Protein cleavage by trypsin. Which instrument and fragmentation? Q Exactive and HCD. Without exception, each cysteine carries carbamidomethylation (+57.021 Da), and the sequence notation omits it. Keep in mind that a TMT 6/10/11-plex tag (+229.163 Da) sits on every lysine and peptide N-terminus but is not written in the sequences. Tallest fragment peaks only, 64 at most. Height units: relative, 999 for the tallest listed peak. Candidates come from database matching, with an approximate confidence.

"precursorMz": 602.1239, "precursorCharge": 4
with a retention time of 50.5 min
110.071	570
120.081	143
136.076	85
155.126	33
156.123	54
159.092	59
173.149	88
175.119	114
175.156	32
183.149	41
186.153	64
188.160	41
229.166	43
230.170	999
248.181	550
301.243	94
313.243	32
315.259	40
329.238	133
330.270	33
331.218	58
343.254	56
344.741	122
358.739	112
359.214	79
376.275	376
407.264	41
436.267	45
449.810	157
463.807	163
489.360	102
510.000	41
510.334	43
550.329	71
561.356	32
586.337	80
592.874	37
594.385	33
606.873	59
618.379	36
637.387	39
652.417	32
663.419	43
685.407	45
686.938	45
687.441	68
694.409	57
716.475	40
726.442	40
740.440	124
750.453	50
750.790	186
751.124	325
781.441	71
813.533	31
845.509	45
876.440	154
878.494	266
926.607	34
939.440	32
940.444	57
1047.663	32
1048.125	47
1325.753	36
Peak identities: tag ion (230.17), y1 (376.28), y7 (878.49), b4++ (463.81), imm F (120.08), y10++ (740.44), b2++ (358.74), b1 (359.21), y6 (781.44), a1 (331.22), y5 (694.41), y12++ (845.51), b7+++ M+1 (510.33), b3++ (407.26), b7+++ (510.00), b2 (716.48), y4 (637.39), y8++ (618.38), b4 (926.61)
Assignment: EKPLPFKPSGGGFK
Estimated confidence: 99%
Modifications: only the fixed ones | Chemical formula: C103[13C]16H189N21[15N]4O26 | Monoisotopic mass: 2404.4654 Da | Mass error: +0.5 ppm | Share of listed intensity explained: 40% | Backbone bonds with an ion: 10 of 13 | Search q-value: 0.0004 | Precursor neutral mass: 2404.466 Da | Order taken from the database: P5-F6, G11-F13